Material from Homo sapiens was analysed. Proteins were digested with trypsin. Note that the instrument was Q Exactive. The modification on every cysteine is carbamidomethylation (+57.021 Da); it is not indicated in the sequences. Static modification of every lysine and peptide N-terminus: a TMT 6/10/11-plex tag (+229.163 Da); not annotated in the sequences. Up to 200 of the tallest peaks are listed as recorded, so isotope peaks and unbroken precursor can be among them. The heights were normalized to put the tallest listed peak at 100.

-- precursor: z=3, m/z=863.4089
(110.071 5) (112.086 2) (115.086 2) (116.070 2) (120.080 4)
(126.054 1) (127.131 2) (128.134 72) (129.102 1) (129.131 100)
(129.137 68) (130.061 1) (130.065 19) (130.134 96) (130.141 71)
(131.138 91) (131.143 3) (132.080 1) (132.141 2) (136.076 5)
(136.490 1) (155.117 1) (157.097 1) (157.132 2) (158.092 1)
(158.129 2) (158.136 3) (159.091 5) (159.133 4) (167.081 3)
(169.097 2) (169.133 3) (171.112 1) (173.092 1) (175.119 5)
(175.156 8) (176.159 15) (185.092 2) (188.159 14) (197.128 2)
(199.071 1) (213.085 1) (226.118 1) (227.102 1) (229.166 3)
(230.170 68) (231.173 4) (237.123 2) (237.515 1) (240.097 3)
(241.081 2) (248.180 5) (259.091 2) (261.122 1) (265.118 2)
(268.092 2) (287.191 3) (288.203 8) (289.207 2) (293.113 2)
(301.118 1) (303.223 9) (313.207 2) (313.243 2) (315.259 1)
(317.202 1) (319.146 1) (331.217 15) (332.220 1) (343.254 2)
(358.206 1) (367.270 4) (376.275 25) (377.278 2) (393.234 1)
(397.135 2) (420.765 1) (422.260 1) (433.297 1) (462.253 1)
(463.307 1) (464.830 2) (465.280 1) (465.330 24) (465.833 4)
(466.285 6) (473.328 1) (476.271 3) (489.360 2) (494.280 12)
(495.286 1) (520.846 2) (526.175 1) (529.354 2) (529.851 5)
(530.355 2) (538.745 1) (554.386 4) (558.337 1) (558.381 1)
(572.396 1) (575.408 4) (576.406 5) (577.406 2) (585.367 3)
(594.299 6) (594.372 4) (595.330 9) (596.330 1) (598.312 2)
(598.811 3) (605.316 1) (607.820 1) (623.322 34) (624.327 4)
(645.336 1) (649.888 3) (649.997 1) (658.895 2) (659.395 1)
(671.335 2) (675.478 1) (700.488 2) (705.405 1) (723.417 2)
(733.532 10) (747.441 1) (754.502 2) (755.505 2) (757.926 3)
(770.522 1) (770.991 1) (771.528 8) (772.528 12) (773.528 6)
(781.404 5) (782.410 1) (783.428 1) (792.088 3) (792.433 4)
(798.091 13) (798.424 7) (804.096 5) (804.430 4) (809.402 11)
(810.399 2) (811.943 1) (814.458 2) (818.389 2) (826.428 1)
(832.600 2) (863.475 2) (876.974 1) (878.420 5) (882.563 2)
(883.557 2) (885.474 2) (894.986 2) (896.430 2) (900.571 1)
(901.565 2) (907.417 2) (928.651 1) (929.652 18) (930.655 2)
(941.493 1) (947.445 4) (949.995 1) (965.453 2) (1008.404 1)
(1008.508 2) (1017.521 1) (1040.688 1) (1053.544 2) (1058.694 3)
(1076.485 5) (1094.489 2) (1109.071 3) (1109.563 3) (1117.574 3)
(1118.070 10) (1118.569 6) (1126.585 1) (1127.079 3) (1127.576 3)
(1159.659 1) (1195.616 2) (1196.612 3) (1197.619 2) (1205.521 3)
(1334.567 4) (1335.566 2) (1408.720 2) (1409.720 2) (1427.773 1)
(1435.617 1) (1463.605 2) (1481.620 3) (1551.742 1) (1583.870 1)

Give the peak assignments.
m/z 129.131: tag reporter
m/z 130.134: tag reporter
m/z 131.138: tag reporter
m/z 128.134: tag reporter
m/z 130.141: tag reporter
m/z 230.170: cleaved tag
m/z 129.137: tag reporter
m/z 623.322: b3
m/z 376.275: y1
m/z 465.330: y4++
m/z 929.652: y4
m/z 331.217: b1
m/z 494.280: b2
m/z 809.402: b4
m/z 733.532: y2
m/z 595.330: a3
m/z 303.223: a1
m/z 466.285: a2
m/z 159.091: W immonium
m/z 136.076: Y immonium
m/z 781.404: a4
m/z 529.851: y5++
m/z 878.420: b5-H3PO4
m/z 367.270: y2++
m/z 465.833: y4++ 13C
m/z 624.327: b3 13C
m/z 231.173: cleaved tag 13C
m/z 594.372: y6++
m/z 554.386: internal PVK
m/z 1058.694: y5
m/z 757.926: y9-H3PO4++
m/z 131.143: tag reporter
m/z 649.888: y7-H2O++
m/z 585.367: y6-H2O++
m/z 476.271: b2-H2O
m/z 930.655: y4 13C
m/z 377.278: y1 13C
m/z 520.846: y5-H2O++
m/z 810.399: b4 13C
m/z 530.355: y5++ 13C
m/z 723.417: y8++
m/z 132.141: tag reporter 13C
m/z 127.131: tag reporter
m/z 658.895: y7++
m/z 832.600: y3
m/z 596.330: a3 13C
m/z 782.410: a4 13C
m/z 659.395: y7++ 13C
m/z 332.220: b1 13C
m/z 605.316: b3-H2O
m/z 1040.688: y5-H2O
m/z 495.286: b2 13C

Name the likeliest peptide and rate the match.
1. TYEWS[Phospho]S[Phospho]EEEEPVKK [high, 99%]

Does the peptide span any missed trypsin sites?
Missed cleavage count: 1; located after K13.

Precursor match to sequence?
m/z (calc) = 863.4108; error = -2.2 ppm.

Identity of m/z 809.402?
The signal at m/z 809.402 corresponds to b4, namely the first 4 residues (TYEW), charge 1+.